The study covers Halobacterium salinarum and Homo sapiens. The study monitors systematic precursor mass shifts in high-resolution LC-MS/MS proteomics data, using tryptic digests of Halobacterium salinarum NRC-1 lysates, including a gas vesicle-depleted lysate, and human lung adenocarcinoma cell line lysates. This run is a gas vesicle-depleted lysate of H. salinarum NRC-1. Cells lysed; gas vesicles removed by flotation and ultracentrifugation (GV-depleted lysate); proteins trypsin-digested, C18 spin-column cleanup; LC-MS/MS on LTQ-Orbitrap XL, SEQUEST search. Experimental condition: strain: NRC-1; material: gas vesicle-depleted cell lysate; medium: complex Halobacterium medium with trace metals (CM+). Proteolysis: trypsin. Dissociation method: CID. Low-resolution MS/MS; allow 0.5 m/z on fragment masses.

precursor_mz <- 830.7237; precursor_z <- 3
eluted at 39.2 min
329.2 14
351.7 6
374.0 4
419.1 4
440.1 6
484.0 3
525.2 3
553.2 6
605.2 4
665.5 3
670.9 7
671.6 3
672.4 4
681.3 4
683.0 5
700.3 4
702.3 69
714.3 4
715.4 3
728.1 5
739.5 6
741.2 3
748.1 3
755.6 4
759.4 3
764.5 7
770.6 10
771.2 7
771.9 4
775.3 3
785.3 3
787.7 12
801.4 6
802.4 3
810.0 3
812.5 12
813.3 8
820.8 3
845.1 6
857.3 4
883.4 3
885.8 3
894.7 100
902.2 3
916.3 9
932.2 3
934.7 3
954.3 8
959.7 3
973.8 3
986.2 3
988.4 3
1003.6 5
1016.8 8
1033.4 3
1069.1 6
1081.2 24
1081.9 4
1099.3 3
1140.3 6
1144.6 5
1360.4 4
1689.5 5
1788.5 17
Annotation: b19 2+ 894.7 | y6 702.3 | b22 2+ 1081.2 | b19 1788.5 | y3 329.2 | b17 2+ 787.7 | b9 812.5 | y8 916.3 | b21 2+ 1016.8 | b11 954.3 | b9 isotope 813.3 | y6 2+ 351.7 | y4-H2O 440.1 | y7 801.4 | b13 1140.3 | b18 1689.5 | b15 1360.4 | y5 605.2 | b10 883.4 | b6 484.0 | b19-H2O 2+ 885.8 | y7 isotope 802.4 | b8 741.2
Proposed peptide: GGNAAIEQAAADAGYDVDVPFEPGR
Est. probability: 0.99
Elemental formula: C107H160N30O39
Calculated mass: 2489.1459 Da
Error: +1.4 ppm
Bonds covered: 13 of 24
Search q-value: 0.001
Protein match: Catalase-peroxidase (katG, O73955)
Organism: Halobacterium salinarum
Precursor neutral mass: 2489.149 Da
Cleavage: one end was not made by the enzyme